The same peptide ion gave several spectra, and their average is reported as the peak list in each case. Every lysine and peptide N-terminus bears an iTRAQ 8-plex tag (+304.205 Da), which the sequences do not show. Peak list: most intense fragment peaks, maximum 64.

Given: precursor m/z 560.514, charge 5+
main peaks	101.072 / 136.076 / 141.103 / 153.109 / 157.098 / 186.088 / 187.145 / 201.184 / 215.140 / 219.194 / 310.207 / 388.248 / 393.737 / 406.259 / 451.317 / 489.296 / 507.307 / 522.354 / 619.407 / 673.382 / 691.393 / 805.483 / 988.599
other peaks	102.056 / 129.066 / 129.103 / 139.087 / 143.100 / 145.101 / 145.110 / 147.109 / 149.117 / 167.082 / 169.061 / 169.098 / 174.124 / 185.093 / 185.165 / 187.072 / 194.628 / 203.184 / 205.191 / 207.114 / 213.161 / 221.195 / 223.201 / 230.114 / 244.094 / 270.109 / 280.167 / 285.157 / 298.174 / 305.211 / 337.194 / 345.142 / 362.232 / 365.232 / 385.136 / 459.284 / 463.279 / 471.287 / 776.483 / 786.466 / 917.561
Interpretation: TTPSIIAYTQDGETLVGQPAK
Match confidence: 0.90
Mods: only the fixed ones
Theoretical neutral mass: 2797.5323 Da
Explained intensity: 70%
Cleavages seen: 8 of 20
Source protein: Chaperone protein DnaK (dnaK, P0A6Y8)
Taxon: Escherichia coli
Residues whose order the peaks leave open: P3-S4, Y8-Q18
Ion assignments:
ion	m/z
imm(Q)	101.07
imm(E)	102.06
internal-VG-28	129.10
imm(Y)	136.08
internal-PA-28	141.10
internal-VG	157.10
internal-PS-18	167.08
internal-GE-18	169.06
internal-PA	169.10
internal-PS	185.09
internal-LV-28	185.17
internal-GQ	186.09
internal-GE	187.07
internal-TL-28	187.15
internal-LV	213.16
internal-TL	215.14
internal-TQ	230.11
internal-QD	244.09
internal-PSI-18	280.17
internal-VGQ	285.16
internal-PSI	298.17
whole tag	305.21
y3(2+)	310.21
internal-TQD	345.14
b1	406.26
y1	451.32
b2-18	489.30
b2	507.31
y2	522.35
y3	619.41
b4-18	673.38
b4	691.39
b5-18	786.47
b6	917.56
b7	988.60

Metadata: The sample comes from Escherichia coli. Fragmentation = HCD.